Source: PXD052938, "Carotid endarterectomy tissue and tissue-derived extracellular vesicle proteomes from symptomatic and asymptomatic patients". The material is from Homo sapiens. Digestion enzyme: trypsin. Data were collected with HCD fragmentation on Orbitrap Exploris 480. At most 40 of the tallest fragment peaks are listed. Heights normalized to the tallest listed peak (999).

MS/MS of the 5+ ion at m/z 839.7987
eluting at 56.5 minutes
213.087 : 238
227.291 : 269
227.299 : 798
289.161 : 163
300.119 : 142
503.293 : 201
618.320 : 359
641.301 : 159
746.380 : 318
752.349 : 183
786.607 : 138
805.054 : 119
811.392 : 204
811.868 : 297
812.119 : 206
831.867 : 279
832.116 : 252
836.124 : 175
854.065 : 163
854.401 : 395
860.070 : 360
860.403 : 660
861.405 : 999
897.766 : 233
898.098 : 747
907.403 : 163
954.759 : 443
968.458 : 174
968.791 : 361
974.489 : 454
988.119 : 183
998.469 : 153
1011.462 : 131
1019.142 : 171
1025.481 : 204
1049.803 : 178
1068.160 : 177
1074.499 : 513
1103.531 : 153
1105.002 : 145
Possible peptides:
  EQGLRDIASTPHELYRNDYATM(ox)LPDSTEIDQDTINR at M+1, probable, 85%
Formula: C176H277N51O66S; Calculated monoisotopic mass: 4192.9607 Da; Share of listed intensity explained: 44%; Cleavages seen: 10 of 35; Source protein: Collagen alpha-2(VI) chain (COL6A2, P12110); Taxon: Homo sapiens; Measured neutral mass: 4193.957 Da (M+1 peak); Stretches of unproven order: E1-Y19, A20-M22, P24-T27, T33-I34, N35-R36
What each peak is:
y2 289.161
int(PDS) 300.119
y4 503.293
y5 618.320
y6 746.380
y13 2+ 752.349
b22 3+ 860.070
b22 3+ isotope 860.403
y7 861.405
b23 3+ 897.766
b23 3+ isotope 898.098
y17 2+ 968.458
y8 974.489
y9 1103.531